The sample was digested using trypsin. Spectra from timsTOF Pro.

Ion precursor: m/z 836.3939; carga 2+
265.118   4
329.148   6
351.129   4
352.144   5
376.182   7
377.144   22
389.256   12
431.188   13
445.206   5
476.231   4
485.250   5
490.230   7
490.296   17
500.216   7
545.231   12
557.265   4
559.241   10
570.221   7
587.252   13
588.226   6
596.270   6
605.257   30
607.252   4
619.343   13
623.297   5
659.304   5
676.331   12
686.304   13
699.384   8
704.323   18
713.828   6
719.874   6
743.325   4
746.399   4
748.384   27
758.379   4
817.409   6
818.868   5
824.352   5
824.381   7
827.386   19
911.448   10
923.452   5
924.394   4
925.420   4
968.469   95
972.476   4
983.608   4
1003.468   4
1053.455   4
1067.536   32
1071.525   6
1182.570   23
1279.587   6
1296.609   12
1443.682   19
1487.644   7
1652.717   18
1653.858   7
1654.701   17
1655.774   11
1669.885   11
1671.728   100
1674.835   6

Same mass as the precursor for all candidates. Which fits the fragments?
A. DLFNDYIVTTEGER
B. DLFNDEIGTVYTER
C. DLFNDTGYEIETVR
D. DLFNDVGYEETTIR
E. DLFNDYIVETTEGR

DLFNDVGYEETTIR, candidate D.

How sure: 99%
Interpreted peaks: y3 (389.256) | y4 (490.296) | y5 (619.343) | y6 (748.384) | y7 (911.448) | y8 (968.469) | y9 (1067.536) | y10 (1182.570) | y11 (1296.609) | y12 (1443.682) | b4 (490.230) | b5 (605.257) | b6 (704.323) | b9 (1053.455) | y8-NH3²⁺ (476.231) | y11-NH3 (1279.587) | y12-NH3²⁺ (713.828) | b5-H2O (587.252) | b5-NH3 (588.226) | a6 (676.331) | precursor-H2O²⁺ (827.386) | internal NDV (329.148) | internal FND (377.144)